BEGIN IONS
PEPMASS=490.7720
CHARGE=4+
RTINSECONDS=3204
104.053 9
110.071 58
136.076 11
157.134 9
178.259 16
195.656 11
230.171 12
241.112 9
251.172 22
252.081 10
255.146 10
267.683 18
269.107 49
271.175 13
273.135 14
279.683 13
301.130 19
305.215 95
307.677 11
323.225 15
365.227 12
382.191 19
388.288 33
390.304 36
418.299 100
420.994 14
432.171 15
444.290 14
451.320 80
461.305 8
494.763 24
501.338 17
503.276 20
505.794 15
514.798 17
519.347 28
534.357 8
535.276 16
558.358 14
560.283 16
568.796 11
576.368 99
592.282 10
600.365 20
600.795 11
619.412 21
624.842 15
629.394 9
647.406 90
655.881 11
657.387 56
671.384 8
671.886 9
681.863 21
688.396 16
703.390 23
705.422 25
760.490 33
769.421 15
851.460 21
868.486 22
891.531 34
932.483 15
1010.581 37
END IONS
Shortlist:
- (tmtpro)-LTGAIMHYGNM(ox)K(tmtpro), probability 99%
Calculated monoisotopic mass: 1959.0567 Da
Share of listed intensity explained: 72%
Bond coverage: 11 of 11
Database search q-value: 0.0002
Ion assignments: 104.053 [imm(M)] | 110.071 [imm(H)] | 136.076 [imm(Y)] | 241.112 [int. MH-CO] | 269.107 [int. MH] | 273.135 [int. HY-CO] | 301.130 [int. HY] | 305.215 [tag ion] | 382.191 [int. IMH] | 390.304 [a1] | 418.299 [b1] | 432.171 [int. MHY] | 451.320 [y1] | 501.338 [b2-H2O] | 503.276 [y6-CH4SO²⁺] | 505.794 [b7-H2O²⁺] | 514.798 [b7²⁺] | 519.347 [b2] | 534.357 [y2-CH4SO] | 535.276 [y6²⁺] | 558.358 [b3-H2O] | 568.796 [y7-CH4SO²⁺] | 576.368 [b3] | 592.282 [y7-NH3²⁺] | 600.795 [y7²⁺] | 619.412 [a4] | 624.842 [b9²⁺] | 629.394 [b4-H2O] | 647.406 [b4] | 681.863 [b10²⁺] | 705.422 [y4-CH4SO] | 760.490 [b5] | 769.421 [y4] | 868.486 [y5-CH4SO] | 891.531 [b6] | 932.483 [y5] | 1010.581 [b7-H2O]

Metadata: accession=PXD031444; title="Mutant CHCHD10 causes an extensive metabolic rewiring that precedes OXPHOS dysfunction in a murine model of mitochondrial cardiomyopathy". The sample was obtained from Mus musculus. Sample conditions: material: heart. The digestion used trypsin. Fragmentation by HCD; spectra measured on Orbitrap Fusion Lumos.